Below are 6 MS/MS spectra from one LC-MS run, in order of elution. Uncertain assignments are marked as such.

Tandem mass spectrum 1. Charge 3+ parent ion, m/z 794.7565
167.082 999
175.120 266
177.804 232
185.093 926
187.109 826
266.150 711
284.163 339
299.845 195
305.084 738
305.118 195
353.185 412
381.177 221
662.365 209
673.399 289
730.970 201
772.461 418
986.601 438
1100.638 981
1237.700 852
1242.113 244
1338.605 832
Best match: VDPSVSVM[+15.9949]VDVHNTLVNTAVIR via the M+1 peak (prob. 0.90)
Matched intensity: 62%
Peak labels: 167.082 [int PS-H2O], 175.120 [y1], 185.093 [int PS], 187.109 [a2], 284.163 [a3], 381.177 [b4-H2O], 673.399 [y6], 772.461 [y7], 986.601 [y9], 1100.638 [y10], 1237.700 [y11]

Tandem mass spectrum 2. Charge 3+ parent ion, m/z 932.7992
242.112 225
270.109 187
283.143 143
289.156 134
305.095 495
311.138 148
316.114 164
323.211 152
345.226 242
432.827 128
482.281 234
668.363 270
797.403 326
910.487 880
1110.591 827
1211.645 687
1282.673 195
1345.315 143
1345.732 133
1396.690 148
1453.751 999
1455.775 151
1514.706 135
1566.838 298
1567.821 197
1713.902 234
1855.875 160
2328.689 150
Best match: ASTGEETGSVYFIGNATTVIEWHGIR via the M+1 peak (prob. 0.90)
Matched intensity: 72%
Peak labels: 242.112 [b3-H2O], 283.143 [int YF-CO], 311.138 [int YF], 316.114 [int GEE], 345.226 [y3], 482.281 [y4], 668.363 [y5], 797.403 [y6], 910.487 [y7], 1110.591 [y9], 1211.645 [y10], 1282.673 [y11], 1453.751 [y13], 1566.838 [y14], 1713.902 [y15]

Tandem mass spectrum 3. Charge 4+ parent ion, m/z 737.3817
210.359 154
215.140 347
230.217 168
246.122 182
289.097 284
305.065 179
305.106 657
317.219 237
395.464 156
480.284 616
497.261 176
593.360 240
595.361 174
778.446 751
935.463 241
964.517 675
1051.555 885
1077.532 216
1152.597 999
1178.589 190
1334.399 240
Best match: APSNLSHVEAATLTC[+57.0215]AGLTSWNALYGLK via the M+1 peak (prob. 0.90)
Matched intensity: 73%
Peak labels: 215.140 [int TL], 289.097 [int C[+57.0215]AG], 317.219 [y3], 480.284 [y4], 593.360 [y5], 778.446 [y7], 935.463 [b9], 964.517 [y8], 1051.555 [y9], 1077.532 [b11], 1152.597 [y10], 1178.589 [b12]

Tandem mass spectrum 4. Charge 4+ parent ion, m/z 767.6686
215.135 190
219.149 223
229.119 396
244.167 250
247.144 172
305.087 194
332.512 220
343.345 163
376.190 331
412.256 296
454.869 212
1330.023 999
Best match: DIFVELPVN[+0.9840]VHNSHLLTSFLHQIPAPK via the M+1 peak (prob. 0.20) / DIFVELPVNVHN[+0.9840]SHLLTSFLHQIPAPK via the M+1 peak (prob. 0.20) / DIFVELPVNVHNSHLLTSFLHQIPAPK via the M+2 peak (prob. 0.15)
Deamidation and a 13C precursor both add about 1 Da.
Peak labels, taking the likeliest candidate: 229.119 [b2], 244.167 [y2], 376.190 [b3], 412.256 [y4]

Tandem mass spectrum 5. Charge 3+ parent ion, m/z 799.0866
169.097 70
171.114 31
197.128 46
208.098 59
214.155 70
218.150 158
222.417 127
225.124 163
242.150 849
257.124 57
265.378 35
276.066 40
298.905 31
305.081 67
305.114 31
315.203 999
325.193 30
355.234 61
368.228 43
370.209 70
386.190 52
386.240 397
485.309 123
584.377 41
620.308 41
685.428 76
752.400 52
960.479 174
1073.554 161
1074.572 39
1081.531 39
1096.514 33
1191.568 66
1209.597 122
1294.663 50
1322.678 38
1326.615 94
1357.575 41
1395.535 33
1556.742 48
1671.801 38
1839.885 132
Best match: IQLGAQIDGFGSIIC[+57.0215]DTVVAPAK, carrying a sodium ion in place of a proton (+21.982 Da) at an undetermined site (prob. 0.90)
Peak labels: 169.097 [int AP], 171.114 [int LG], 214.155 [a2], 218.150 [y2], 225.124 [b2-NH3], 242.150 [b2], 257.124 [int GAQ], 276.066 [int C[+57.0215]D], 315.203 [y3], 355.234 [b3], 368.228 [y4-H2O], 370.209 [int QLGA], 386.240 [y4], 485.309 [y5], 584.377 [y6], 685.428 [y7], 960.479 [y9], 1191.568 [b12-H2O], 1209.597 [b12], 1322.678 [b13], 1671.801 [y16]

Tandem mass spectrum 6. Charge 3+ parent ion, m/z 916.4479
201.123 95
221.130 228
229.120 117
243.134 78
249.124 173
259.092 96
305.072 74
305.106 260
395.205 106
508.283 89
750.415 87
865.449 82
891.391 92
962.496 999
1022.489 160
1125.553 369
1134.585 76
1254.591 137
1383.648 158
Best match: TFVSC[+57.0215]VSQILEVEEYPDEILYGR via the M+1 peak (prob. 0.90)
Matched intensity: 88%
Peak labels: 201.123 [int EV-CO], 221.130 [a2], 229.120 [int EV], 243.134 [int LE], 249.124 [b2], 259.092 [int EE], 395.205 [y3], 508.283 [y4], 750.415 [y6], 865.449 [y7], 891.391 [b8-H2O], 962.496 [y8], 1022.489 [b9], 1125.553 [y9], 1254.591 [y10], 1383.648 [y11]

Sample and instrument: The sample was obtained from Sordaria macrospora. Mycelium (liquid SWG, 4 days) or ascospores (solid SWG, 9-12 days) ground in liquid nitrogen, lysed; 12% SDS-PAGE lanes cut into 6 slices, in-gel digestion, C18 STAGE tips; nanoLC C18 on Q Exactive HF, data-dependent top-10 HCD. Sample conditions: genotype: wild type; medium: SWG medium. The sample was digested using trypsin. MS/MS on Q Exactive HF, fragmentation by HCD.